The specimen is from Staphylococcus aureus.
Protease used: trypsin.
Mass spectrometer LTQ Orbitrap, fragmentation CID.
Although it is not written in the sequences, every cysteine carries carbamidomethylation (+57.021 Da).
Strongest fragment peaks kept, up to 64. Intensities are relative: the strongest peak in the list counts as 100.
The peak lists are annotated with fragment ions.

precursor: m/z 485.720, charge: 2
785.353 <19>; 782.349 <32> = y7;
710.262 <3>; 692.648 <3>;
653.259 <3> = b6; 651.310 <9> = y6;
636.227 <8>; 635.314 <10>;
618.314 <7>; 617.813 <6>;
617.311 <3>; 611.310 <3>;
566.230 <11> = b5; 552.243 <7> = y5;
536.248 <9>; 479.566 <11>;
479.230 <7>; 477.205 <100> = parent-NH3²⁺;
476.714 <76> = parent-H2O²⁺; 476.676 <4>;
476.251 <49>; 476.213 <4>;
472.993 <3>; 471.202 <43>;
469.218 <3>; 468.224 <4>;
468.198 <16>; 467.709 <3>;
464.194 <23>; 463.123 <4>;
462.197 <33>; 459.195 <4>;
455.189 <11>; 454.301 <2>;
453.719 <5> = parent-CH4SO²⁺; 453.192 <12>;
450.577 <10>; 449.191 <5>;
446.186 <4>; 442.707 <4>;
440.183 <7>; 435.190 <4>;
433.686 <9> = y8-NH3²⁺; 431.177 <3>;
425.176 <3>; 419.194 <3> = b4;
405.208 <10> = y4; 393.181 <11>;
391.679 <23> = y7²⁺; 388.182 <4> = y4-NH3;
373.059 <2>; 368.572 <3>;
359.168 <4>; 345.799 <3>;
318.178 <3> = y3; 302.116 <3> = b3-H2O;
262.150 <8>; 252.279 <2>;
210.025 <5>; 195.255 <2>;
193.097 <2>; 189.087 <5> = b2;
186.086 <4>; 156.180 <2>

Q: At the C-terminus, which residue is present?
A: Lysine, written K.

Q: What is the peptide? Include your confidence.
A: STMVM[Oxidation]SGNK
Certainty: 0.95
Competing matches: STM[Oxidation]VMSGNK (confidence 0.05)
Localization is not certain.

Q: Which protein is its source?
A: Glyceraldehyde-3-phosphate dehydrogenase 2 (gapA2, P64180), residues 296 to 304.

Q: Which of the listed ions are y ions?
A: y3, y4, y5, y6 and y7.